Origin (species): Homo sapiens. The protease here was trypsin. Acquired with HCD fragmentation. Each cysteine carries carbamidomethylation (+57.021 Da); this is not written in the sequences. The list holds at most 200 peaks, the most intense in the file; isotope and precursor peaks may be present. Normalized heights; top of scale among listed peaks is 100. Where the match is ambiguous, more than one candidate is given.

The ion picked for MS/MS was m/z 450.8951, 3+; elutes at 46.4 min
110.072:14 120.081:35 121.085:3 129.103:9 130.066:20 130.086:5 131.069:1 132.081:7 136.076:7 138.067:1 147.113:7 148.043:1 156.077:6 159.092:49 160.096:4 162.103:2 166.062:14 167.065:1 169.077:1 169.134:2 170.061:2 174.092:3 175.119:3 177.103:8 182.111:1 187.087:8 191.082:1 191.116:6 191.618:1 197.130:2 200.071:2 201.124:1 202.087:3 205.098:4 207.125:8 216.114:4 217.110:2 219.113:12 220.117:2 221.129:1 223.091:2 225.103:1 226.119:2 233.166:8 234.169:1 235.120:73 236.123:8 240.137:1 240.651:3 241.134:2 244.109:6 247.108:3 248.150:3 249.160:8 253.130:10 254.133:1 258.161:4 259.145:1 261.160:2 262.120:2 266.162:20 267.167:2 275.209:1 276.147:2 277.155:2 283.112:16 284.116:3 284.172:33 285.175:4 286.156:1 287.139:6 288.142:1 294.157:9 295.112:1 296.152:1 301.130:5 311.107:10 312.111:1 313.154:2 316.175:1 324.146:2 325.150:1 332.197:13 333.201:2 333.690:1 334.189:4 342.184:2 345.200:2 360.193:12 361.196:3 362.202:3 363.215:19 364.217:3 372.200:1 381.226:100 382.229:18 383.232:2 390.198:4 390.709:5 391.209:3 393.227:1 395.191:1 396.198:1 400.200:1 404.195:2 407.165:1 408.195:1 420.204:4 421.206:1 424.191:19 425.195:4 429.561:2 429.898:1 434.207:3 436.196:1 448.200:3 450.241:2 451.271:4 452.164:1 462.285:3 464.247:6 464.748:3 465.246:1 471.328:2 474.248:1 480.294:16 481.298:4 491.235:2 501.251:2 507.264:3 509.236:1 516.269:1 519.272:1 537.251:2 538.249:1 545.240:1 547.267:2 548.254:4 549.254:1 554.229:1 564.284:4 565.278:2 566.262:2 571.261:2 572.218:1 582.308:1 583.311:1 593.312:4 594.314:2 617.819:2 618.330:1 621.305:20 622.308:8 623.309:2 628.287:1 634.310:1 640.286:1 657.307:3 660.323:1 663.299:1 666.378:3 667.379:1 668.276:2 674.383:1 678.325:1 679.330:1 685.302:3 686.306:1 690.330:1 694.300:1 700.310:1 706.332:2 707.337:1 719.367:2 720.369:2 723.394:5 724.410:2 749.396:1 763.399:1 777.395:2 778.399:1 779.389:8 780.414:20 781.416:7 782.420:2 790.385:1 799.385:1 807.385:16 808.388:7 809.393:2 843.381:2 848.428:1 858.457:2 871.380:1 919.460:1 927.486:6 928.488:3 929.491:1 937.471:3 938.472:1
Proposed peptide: M(ox)YIFGGWVPHK
Est. probability: 0.99
PTMs: oxidation on M1
Elemental formula: C66H91N15O14S
Calculated monoisotopic mass: 1349.6591 Da
Intensity explained: 73%
Cleavages seen: 9 of 10
Source protein: Host cell factor 2 (HCFC2, Q9Y5Z7)
Location: 257-267
Organism: Homo sapiens
Observed mass: 1349.663 Da
Order not fixed by the main ion series: M1-Y2
Labelled peaks:
- 147.113: y1
- 284.172: y2
- 381.226: y3
- 191.116: y3++
- 480.294: y4
- 240.651: y4++
- 666.378: y5
- 333.690: y5++
- 723.394: y6
- 362.202: y6++
- 780.414: y7
- 390.709: y7++
- 927.486: y8
- 464.247: y8++
- 311.107: b2
- 424.191: b3
- 571.261: b4
- 628.287: b5
- 685.302: b6
- 871.380: b7
- 129.103: y1-H2O
- 130.086: y1-NH3
- 266.162: y2-H2O
- 363.215: y3-H2O
- 462.285: y4-H2O
- 247.108: b2-CH4SO
- 360.193: b3-CH4SO
- 507.264: b4-CH4SO
- 564.284: b5-CH4SO
- 621.305: b6-CH4SO
- 807.385: b7-CH4SO
- 283.112: a2
- 396.198: a3
- 657.307: a6
- 429.561: prec-CH4SO+++
- 169.134: int(VP-CO)
- 177.103: int(FG-CO)
- 197.130: int(VP)
- 205.098: int(FG)
- 207.125: int(PH-CO)
- 216.114: int(GW-CO)
- 233.166: int(IF-CO)
- 235.120: int(PH)
- 244.109: int(GW)
- 249.160: int(YI-CO)
- 258.161: int(WV-CO)
- 261.160: int(IF)
- 262.120: int(FGG)
- 277.155: int(YI)
- 286.156: int(WV)
- 301.130: int(GGW)
- 334.189: int(VPH)
- 400.200: int(GGWV)
- 448.200: int(FGGW)
- 110.072: H immonium
- 120.081: F immonium
- 136.076: Y immonium
- 159.092: W immonium
- 121.085: F immonium 13C
- 160.096: W immonium 13C
- 191.618: y3++ 13C
- 234.169: int(IF-CO) 13C
- 236.123: int(PH) 13C
- 267.167: y2-H2O 13C
- 284.116: a2 13C
- 285.175: y2 13C
- 312.111: b2 13C
- 361.196: b3-CH4SO 13C
- 364.217: y3-H2O 13C
- 382.229: y3 13C
- 383.232: y3 13C2
- 391.209: y7++ 13C
- 425.195: b3 13C
- 429.898: prec-CH4SO+++ 13C
- 464.748: y8++ 13C
- 465.246: y8++ 13C2
- 481.298: y4 13C
- 622.308: b6-CH4SO 13C
- 623.309: b6-CH4SO 13C2
- 667.379: y5 13C
- 686.306: b6 13C
- 781.416: y7 13C
- 782.420: y7 13C2
- 808.388: b7-CH4SO 13C
- 809.393: b7-CH4SO 13C2
- 928.488: y8 13C
- 929.491: y8 13C2